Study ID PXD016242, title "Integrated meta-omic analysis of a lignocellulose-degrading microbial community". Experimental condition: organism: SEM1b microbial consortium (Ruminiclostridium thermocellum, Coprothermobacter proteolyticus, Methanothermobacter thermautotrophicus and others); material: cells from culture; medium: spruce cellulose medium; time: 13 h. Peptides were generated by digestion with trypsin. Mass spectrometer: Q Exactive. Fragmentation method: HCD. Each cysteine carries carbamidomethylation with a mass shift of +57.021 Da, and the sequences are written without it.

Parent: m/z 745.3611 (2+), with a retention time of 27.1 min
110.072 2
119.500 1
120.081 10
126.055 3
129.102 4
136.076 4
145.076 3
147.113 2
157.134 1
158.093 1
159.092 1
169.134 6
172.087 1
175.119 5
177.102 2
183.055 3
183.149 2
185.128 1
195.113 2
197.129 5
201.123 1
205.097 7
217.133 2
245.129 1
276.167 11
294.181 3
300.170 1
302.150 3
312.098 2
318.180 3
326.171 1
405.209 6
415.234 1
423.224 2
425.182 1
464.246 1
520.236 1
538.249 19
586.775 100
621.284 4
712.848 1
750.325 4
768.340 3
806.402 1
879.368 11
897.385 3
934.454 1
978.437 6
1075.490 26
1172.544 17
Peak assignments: 120.08 = F immonium, 158.09 = y1-NH3, 169.13 = PV-CO internal, 175.12 = y1, 177.10 = a2, 195.11 = PP internal, 197.13 = PV internal, 205.10 = b2, 276.17 = y2, 294.18 = PPV internal, 300.17 = b3-H2O, 318.18 = b3, 326.17 = PVE internal, 405.21 = y3, 415.23 = b4, 423.22 = PPVE internal, 520.24 = y4, 538.25 = y9(2+), 586.78 = y10(2+), 621.28 = y5, 750.33 = y6, 879.37 = y7, 978.44 = y8, 1075.49 = y9, 1172.54 = y10
Sequences that fit:
#1 FGLPPVEETDETR (prob. 99%)
PTMs: none
Error: -1.3 ppm
Share of listed intensity explained: 83%
Bond coverage: 11 of 12
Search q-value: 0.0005
Organism: Acetivibrio thermocellus
Measured neutral mass: 1488.708 Da
Stretches of unproven order: F1-G2